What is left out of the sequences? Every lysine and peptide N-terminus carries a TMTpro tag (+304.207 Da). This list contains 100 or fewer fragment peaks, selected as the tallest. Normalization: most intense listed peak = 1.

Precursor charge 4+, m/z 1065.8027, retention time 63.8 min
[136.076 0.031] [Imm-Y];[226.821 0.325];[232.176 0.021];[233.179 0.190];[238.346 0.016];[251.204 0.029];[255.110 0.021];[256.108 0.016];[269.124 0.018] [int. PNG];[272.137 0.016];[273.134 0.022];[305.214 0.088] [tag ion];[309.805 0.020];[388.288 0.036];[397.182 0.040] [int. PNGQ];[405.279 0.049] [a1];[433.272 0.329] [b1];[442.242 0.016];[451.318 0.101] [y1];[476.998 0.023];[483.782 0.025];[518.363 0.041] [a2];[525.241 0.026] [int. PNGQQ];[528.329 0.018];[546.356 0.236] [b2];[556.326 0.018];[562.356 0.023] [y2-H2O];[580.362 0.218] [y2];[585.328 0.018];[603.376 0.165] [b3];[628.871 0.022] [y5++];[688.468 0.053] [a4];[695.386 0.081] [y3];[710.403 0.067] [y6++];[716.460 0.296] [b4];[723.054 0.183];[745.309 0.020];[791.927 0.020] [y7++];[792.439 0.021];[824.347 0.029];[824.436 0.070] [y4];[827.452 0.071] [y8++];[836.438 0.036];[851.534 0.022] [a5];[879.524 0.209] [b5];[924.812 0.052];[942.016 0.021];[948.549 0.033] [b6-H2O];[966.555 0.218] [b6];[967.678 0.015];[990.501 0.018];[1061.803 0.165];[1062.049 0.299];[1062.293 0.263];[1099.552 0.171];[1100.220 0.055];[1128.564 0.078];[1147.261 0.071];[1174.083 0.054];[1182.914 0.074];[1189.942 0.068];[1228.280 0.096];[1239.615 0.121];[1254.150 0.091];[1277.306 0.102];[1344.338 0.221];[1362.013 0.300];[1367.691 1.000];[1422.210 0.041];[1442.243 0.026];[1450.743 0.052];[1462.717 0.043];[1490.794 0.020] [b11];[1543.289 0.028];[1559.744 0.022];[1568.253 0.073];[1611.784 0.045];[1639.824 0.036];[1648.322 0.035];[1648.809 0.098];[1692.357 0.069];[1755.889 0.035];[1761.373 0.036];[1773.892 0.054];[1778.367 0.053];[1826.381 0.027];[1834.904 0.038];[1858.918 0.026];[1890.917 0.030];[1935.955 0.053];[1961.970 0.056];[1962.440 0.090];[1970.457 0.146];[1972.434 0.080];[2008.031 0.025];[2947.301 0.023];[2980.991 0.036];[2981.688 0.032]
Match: QIGIYSPNGQQYTPQDREQVAYYKEDEK, probability 99%
Modifications: only the fixed ones
Matched intensity: 30%
Precursor neutral mass: 4259.182 Da
Residues whose order the peaks leave open: P7-Q11, Y12-V20

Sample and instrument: Digestion of the proteins employed trypsin. Tandem mass spectra were obtained on Orbitrap Fusion Lumos.